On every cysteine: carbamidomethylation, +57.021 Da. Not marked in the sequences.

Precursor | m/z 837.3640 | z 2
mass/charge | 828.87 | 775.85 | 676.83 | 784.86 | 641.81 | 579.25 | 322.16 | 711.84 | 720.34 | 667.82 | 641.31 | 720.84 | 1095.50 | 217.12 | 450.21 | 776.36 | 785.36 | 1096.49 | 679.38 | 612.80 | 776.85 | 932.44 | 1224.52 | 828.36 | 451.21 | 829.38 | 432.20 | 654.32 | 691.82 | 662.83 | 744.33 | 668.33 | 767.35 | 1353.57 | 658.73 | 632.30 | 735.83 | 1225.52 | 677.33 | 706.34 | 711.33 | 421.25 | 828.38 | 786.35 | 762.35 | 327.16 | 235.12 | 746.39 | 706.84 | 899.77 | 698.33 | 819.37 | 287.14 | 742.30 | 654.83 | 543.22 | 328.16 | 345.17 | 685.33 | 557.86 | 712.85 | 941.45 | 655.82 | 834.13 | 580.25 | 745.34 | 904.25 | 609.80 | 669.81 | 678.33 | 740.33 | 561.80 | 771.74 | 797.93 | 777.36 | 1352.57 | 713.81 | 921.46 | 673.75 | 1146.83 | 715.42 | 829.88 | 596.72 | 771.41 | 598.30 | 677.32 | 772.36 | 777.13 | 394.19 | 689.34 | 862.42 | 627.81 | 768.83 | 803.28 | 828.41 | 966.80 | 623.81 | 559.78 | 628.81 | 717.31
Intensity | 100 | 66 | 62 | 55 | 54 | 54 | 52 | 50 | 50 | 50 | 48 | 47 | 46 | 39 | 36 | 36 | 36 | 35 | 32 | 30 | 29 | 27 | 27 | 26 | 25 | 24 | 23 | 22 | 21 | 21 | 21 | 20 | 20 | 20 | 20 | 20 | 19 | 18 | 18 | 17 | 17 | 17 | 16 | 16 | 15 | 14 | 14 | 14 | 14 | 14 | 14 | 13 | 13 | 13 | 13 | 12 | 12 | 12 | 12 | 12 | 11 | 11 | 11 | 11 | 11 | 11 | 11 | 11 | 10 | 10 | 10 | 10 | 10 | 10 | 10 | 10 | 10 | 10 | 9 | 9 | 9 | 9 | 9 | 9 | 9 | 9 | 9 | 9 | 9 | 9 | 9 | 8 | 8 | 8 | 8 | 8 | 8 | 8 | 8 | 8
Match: SVPHPEVDAYEGASES
Match confidence: firm, 99%
Calculated mass: 1672.7217 Da; Bonds covered: 9 of 15; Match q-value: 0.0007; Taxon: Homo sapiens; Order not shown by the fragments: S1-V2, P3-H4, P5-V7, D8-A9, E15-S16
Interpreted peaks:
676.83,b13^2
784.86,b15^2 or y15-H2O^2
579.25,y6
322.16,y3
720.34,b14^2
641.31,b12^2
1095.50,b10
450.21,y5
1096.49,b10 M+1
932.44,b9
1224.52,b11
828.36,p-H2O^2
432.20,y5-H2O
744.33,y14^2
1225.52,b11 M+1
421.25,b4
235.12,y2
746.39,b7
742.30,y7
580.25,y6 M+1
1352.57,b13

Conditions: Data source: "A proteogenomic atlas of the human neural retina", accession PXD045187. Sample species: Homo sapiens. Proteogenomic atlas of the healthy human neural retina, combining long-read RNA sequencing, whole-genome sequencing and shotgun proteomics to find novel transcript and protein isoforms. Neural retina from three donors without visual impairment was digested with several proteases to maximise coverage and searched against a custom database of predicted novel open reading frames. Experimental condition: material: neural retina; clinical group: healthy (no visual impairment). Digest: chymotrypsin. The data come from timsTOF Pro 2. Fragment masses are of low resolution, good to about 0.5 m/z.